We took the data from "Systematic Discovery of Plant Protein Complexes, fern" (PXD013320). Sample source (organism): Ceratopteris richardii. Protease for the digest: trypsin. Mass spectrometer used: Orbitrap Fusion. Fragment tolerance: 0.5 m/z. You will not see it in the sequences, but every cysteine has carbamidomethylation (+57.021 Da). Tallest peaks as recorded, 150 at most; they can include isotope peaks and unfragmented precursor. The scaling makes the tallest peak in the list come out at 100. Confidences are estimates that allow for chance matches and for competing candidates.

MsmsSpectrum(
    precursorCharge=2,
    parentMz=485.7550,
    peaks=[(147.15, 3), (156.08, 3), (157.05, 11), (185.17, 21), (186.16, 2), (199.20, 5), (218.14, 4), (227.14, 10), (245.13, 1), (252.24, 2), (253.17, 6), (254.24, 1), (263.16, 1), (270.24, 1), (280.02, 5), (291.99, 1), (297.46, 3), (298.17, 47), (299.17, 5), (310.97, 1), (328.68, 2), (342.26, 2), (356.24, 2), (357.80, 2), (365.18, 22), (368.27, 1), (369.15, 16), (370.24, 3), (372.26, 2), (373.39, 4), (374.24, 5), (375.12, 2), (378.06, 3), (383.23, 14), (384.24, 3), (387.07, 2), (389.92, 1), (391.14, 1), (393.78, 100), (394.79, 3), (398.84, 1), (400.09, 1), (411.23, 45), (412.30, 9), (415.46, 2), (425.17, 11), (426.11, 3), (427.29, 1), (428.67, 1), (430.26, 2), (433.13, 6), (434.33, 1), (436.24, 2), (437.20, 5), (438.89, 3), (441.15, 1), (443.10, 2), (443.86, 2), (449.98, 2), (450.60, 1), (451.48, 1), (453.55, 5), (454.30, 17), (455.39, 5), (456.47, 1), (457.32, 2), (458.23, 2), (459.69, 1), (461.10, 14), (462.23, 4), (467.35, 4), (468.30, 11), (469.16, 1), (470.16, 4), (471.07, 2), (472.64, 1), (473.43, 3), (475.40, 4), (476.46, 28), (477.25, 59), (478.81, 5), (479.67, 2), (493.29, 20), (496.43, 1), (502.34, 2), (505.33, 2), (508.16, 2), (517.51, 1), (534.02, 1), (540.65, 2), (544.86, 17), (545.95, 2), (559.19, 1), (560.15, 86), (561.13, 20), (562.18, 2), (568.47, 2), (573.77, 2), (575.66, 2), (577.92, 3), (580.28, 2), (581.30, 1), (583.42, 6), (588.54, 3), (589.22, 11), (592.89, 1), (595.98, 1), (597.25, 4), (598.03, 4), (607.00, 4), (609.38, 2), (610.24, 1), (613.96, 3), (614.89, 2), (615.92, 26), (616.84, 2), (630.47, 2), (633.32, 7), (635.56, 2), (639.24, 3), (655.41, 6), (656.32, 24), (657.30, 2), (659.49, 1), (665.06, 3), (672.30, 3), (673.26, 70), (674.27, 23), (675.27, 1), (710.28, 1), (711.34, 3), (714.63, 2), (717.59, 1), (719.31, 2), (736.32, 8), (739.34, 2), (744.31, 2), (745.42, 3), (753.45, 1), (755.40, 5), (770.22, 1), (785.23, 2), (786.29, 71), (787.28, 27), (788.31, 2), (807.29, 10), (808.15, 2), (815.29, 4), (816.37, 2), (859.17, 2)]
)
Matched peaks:
- y(7)(2+), 393.78
- y(5), 560.15
- y(7), 786.29
- y(6), 673.26
- b(3), 298.17
- b(4), 411.23
- y(7) 13C, 787.28
- y(6) 13C, 674.27
- b(2), 185.17
- y(5) 13C, 561.13
- a(5), 454.30
- a(4), 383.23
- a(2), 157.05
- y(2), 227.14
- b(4) 13C, 412.30
- y(3), 374.24
- b(6), 597.25
- y(1), 156.08
- b(7), 744.31
Leading candidate: AILLADM[Oxidation]AH
ID confidence: confident
Chemical formula: C42H71N11O13S
Theoretical neutral mass: 969.4954 Da
Peptide ends: one end was not made by the enzyme